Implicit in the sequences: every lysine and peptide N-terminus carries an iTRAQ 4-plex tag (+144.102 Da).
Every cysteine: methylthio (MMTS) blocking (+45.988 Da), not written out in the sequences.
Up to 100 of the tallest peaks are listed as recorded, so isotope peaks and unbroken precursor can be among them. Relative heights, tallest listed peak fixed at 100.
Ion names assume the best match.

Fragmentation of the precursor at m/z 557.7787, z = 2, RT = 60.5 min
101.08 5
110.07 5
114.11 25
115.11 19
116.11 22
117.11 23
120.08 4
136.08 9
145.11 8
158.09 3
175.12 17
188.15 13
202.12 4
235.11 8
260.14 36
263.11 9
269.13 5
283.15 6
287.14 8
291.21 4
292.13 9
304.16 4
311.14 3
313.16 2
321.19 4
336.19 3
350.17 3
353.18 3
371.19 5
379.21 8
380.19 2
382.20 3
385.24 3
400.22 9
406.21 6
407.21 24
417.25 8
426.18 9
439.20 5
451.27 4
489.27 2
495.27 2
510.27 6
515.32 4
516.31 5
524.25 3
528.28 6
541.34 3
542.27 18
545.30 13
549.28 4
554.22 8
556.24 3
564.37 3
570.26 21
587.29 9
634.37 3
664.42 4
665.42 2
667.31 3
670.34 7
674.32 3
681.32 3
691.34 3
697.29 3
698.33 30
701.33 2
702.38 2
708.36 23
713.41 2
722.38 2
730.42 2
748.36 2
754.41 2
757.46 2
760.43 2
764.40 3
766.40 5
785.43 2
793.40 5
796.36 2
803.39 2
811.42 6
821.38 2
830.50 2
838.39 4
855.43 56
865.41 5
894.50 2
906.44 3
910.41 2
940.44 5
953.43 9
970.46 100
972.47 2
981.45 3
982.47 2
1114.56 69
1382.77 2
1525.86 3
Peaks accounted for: y1 (175.12); y2 (304.16); y3 (417.25); y4 (545.30); y5 (708.36); y6 (855.43); b1 (260.14); b2 (407.21); b3 (570.26); b4 (698.33); b5 (811.42); b6 (940.44); y1-NH3 (158.09); y2-NH3 (287.14); y3-NH3 (400.22); y4-NH3 (528.28); y5-NH3 (691.34); b5-H2O (793.40); a2 (379.21); a3 (542.27); precursor-NH3++ (549.28); precursor (1114.56); int. YQ (292.13); int. FY (311.14); int. FYQ (439.20); Imm-F (120.08); Imm-Y (136.08); whole tag (145.11); reporter ion (114.11); reporter ion (115.11); reporter ion (116.11); reporter ion (117.11)
Peptide matches:
1. DFYQLER (confident, 99%)
Theoretical neutral mass: 1113.5577 Da; Precursor error: -13.3 ppm; Bond coverage: 6 of 6; From protein: Ribosomal silencing factor RsfS (rsfS, A0A2W1K2G7); Location: 97-103; Organism: Acidithiobacillus ferrooxidans; Precursor neutral mass: 1113.543 Da; Order not fixed by the main ion series: none

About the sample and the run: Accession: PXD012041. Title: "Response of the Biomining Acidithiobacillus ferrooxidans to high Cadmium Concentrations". Organism: Acidithiobacillus ferrooxidans ATCC 53993. Experimental condition: strain: ATCC 53993; material: cells; itraq mix: control (114), adapted to 100 mM CdSO4 (115), 60 min shock in 75 mM CdSO4 (116). Protein digestion was performed with trypsin. Instrument used: TripleTOF 5600.